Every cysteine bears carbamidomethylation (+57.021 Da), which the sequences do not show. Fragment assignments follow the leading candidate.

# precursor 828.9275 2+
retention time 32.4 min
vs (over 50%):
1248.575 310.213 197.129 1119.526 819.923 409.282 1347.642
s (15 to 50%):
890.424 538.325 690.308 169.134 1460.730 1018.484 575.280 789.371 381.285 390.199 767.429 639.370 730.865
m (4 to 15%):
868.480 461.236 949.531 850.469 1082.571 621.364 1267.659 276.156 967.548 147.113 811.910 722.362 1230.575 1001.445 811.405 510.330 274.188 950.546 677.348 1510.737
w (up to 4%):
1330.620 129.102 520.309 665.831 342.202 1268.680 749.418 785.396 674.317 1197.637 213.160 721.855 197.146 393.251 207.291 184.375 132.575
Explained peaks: 147.113 [y1 +K] | 276.156 [y2 +E] | 390.199 [y3 +N] | 461.236 [y4 +A] | 575.280 [y5 +N] | 690.308 [y6 +D] | 789.371 [y7 +V] | 890.424 [y8 +T] | 1018.484 [y9 +Q] | 1119.526 [y10 +T] | 1248.575 [y11 +E] | 1347.642 [y12 +V] | 674.317 [y12 2+] | 1460.730 [y13 +L] | 730.865 [y13 2+] | 197.129 [b2 +PV] | 310.213 [b3 +L] | 409.282 [b4 +V] | 538.325 [b5 +E] | 639.370 [b6 +T] | 767.429 [b7 +Q] | 868.480 [b8 +T] | 967.548 [b9 +V] | 1082.571 [b10 +D] | 1267.659 [b12 +NA] | 1510.737 [b14 +NE] | 129.102 [y1-H2O] | 1230.575 [y11-H2O] | 1330.620 [y12-NH3] | 721.855 [y13-H2O 2+] | 520.309 [b5-H2O] | 621.364 [b6-H2O] | 749.418 [b7-H2O] | 850.469 [b8-H2O] | 949.531 [b9-H2O] | 169.134 [a2] | 381.285 [a4] | 510.330 [a5] | 819.923 [parent-H2O 2+] | 213.160 [int. VL] | 342.202 [int. LVE]
Candidate: PVLVETQTVDNANEK
Estimated probability: 99%
Competing matches: none
Chemical formula: C70H117N19O27; Monoisotopic mass: 1655.8366 Da; Intensity explained: 94%; Bonds covered: 13 of 14; Species: Homo sapiens; Neutral mass: 1655.840 Da

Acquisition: The sample was sourced from Homo sapiens. These are HCD spectra.